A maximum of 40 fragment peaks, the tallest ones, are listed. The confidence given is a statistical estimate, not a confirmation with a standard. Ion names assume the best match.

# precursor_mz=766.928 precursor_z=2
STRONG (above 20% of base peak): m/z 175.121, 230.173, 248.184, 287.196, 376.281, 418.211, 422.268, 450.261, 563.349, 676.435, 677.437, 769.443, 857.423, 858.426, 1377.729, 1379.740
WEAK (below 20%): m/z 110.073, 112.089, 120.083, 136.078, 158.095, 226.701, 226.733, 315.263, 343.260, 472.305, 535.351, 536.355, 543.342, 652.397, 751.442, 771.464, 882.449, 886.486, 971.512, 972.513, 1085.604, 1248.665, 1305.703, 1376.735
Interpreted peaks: [(230.173, "tag ion"), (175.121, "y1"), (418.211, "y4"), (563.349, "b3"), (450.261, "b2"), (676.435, "b4"), (857.423, "y9"), (287.196, "b1"), (422.268, "a2"), (535.351, "a3"), (136.078, "Y immonium"), (158.095, "y1-17"), (112.089, "R-17 immonium")]
Rank 1: (tmt)-GYIIPGLGDAGDR
Probability correct: 99%
PTMs: a TMT 6/10/11-plex tag on the N-terminus; Chemical formula: C65[13C]4H110N17[15N]O21; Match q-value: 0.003; Precursor neutral mass: 1531.841 Da; Order not shown by the fragments: P5-D9, A10-D12

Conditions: Taxon: Arabidopsis thaliana. Sample conditions: material: whole seedlings. Digestion was done with trypsin. Acquisition: HCD on Q Exactive.